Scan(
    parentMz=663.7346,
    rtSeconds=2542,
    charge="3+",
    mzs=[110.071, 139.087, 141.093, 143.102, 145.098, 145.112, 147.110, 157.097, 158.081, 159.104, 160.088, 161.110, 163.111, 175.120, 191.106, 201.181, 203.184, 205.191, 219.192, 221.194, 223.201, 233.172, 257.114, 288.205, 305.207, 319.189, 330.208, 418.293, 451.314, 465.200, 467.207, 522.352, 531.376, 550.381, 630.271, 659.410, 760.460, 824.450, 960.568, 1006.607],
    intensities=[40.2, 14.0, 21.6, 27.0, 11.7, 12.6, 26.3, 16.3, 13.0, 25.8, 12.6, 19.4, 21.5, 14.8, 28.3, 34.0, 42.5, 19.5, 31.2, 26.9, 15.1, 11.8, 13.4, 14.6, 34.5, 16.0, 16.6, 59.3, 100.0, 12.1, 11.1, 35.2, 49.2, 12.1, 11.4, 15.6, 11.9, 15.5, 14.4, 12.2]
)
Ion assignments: 451.314 is y(1); 522.352 is y(2); 659.410 is y(3); 330.208 is y(3) 2+; 760.460 is y(4); 960.568 is y(6); 418.293 is b(1); 531.376 is b(2); 110.071 is imm H; 305.207 is cleaved tag
Match: [iTRAQ8plex]-ILPSNTVSLTHAK[iTRAQ8plex]
Assignment confidence: 99%
Mods: an iTRAQ 8-plex tag on the N-terminus and an iTRAQ 8-plex tag on K13
Calculated monoisotopic mass: 1988.1880 Da
Mass error: -3.0 ppm
Measured neutral mass: 1988.182 Da
Termini: one end was not made by the enzyme
Order not shown by the fragments: P3-V7, S8-L9

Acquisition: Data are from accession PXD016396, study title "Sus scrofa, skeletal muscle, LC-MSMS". Sample: Sus scrofa domesticus. Experimental condition: run type: fraction series; strain: Duroc x Landrace x Large White crossbred; material: longissimus dorsi skeletal muscle; multiplexed diets: control (1.31% lysine), lysine deficiency (0.83% lysine), lysine rescue, pooled reference; fraction: 8. Protein cleavage by trypsin. Instrument: Orbitrap Fusion, HCD.